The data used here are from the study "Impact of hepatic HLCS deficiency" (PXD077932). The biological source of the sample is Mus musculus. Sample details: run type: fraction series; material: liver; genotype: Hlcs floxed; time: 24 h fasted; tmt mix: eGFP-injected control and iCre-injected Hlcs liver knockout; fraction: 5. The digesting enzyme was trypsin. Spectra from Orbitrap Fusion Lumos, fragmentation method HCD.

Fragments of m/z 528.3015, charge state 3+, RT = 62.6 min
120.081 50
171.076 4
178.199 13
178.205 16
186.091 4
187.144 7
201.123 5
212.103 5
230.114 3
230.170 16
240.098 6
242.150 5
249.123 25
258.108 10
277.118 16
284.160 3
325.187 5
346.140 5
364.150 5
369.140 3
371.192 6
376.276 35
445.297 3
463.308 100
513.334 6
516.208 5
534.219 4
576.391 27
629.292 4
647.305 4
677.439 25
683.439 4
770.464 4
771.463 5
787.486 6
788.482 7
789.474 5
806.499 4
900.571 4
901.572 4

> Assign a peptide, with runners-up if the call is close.
FESTSILQTLSK[TMT6plex]
P(correct): 0.99

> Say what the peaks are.
120.081 -> Imm-F, 201.123 -> int. SI, 212.103 -> int. QT-H2O, 230.114 -> int. QT, 230.170 -> tag ion, 242.150 -> int. LQ, 249.123 -> a(2), 277.118 -> b(2), 346.140 -> b(3)-H2O, 364.150 -> b(3), 376.276 -> y(1), 445.297 -> y(2)-H2O, 463.308 -> y(2), 534.219 -> b(5)-H2O, 576.391 -> y(3), 647.305 -> b(6)-H2O, 677.439 -> y(4), 787.486 -> y(5)-H2O, 900.571 -> y(6)-H2O, 901.572 -> y(6)-H2O iso1

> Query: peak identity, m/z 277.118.
The identity of the m/z 277.118 peak is b(2): the first 2 residues (FE), charge 1+.

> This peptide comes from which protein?
Acyl-coenzyme A synthetase ACSM3, mitochondrial (Acsm3, Q3UNX5), residues 300 to 311.